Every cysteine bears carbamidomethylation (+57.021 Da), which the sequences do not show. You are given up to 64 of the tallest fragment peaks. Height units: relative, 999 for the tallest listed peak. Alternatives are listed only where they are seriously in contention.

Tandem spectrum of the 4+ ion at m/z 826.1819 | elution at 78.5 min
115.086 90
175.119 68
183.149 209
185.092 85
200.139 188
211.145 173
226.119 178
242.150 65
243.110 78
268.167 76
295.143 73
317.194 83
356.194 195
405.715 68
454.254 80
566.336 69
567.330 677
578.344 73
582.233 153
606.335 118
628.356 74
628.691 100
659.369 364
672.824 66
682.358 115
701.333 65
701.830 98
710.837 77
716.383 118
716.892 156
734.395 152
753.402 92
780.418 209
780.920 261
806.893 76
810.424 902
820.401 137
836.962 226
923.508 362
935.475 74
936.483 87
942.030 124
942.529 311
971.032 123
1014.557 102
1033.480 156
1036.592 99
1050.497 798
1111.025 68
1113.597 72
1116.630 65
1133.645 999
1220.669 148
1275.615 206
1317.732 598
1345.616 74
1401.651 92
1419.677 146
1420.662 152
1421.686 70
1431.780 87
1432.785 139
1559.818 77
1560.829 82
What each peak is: 1133.65: y11+, 810.42: y8+, 1050.50: b10+, 1317.73: y13+, 659.37: y13++, 923.51: y9+, 780.92: y16++ isotope, 836.96: y17++, 183.15: internal PL-CO, 780.42: y16++, 1275.62: b12+, 356.19: b3+, 200.14: a2+, 226.12: internal PQ, 211.15: internal PL, 1033.48: b10-NH3+, 734.40: b6+, 1220.67: y12+, 1419.68: b14+, 1432.79: y14+ isotope, 942.03: y19++, 716.38: y14++, 606.34: b5+, 682.36: y6+, 628.69: y19+++ isotope, 1036.59: y10+, 701.83: b14-NH3++, 1401.65: b14-H2O+, 753.40: y7+, 1431.78: y14+, 936.48: b9+ isotope, 185.09: internal PS, 317.19: y3+, 1560.83: y16+ isotope, 454.25: y4+, 243.11: internal GAN, 1559.82: y16+, 268.17: internal GPL, 806.89: b16-NH3++, 628.36: y19+++, 935.48: b9+, 1345.62: b13-NH3+, 578.34: a5+, 405.72: y8++, 175.12: y1+, 672.82: b13-H2O++, 701.33: b14-H2O++, 242.15: internal LQ, 1116.63: y11-NH3+
What it could be: {"NLQIHQGSGDPQSGPLLGANPSPLIGADLHAAR": 0.99}
Theoretical neutral mass: 3300.6963 Da
Share of listed intensity explained: 80%
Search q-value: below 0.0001
Taxon: Toxoplasma gondii
Observed mass: 3300.698 Da

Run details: Source species: Toxoplasma gondii ME49. Sample details: strain: ME49; extract: in-gel tryptic digest. Protease for the digest: trypsin. The measurements were made on Orbitrap Eclipse.